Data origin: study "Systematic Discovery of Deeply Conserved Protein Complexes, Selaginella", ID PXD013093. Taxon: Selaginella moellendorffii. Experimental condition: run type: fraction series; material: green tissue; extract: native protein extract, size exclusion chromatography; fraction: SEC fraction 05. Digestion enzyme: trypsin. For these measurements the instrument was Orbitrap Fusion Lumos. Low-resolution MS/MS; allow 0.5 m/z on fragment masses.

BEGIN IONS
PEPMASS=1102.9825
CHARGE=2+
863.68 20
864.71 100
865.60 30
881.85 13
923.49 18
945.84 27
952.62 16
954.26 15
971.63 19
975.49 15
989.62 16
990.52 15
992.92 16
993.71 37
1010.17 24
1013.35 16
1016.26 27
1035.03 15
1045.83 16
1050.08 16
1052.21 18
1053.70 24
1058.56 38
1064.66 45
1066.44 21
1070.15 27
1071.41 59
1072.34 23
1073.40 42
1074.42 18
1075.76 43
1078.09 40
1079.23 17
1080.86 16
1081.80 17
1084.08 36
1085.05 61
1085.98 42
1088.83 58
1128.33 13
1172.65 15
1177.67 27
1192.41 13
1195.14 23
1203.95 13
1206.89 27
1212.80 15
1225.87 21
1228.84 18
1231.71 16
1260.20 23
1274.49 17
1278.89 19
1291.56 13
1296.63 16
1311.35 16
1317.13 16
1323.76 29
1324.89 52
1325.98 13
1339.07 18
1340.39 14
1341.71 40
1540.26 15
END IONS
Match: YEGTDTTIM[+15.9949]IAEPEDGDFGK (good)
Mods: oxidation on M9
Elemental formula: C94H141N21O38S
Matched intensity: 25%
Backbone bonds with an ion: 5 of 19
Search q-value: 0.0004
Observed mass: 2203.950 Da
Residues whose order the peaks leave open: Y1-I8, P13-K20
Peak labels:
* 863.68 = b8-H2O
* 864.71 = y8
* 865.60 = y8 isotope
* 993.71 = y9
* 1064.66 = y10
* 1177.67 = y11
* 1212.80 = b11
* 1323.76 = b12-H2O
* 1324.89 = y12
* 1325.98 = y12 isotope
* 1341.71 = b12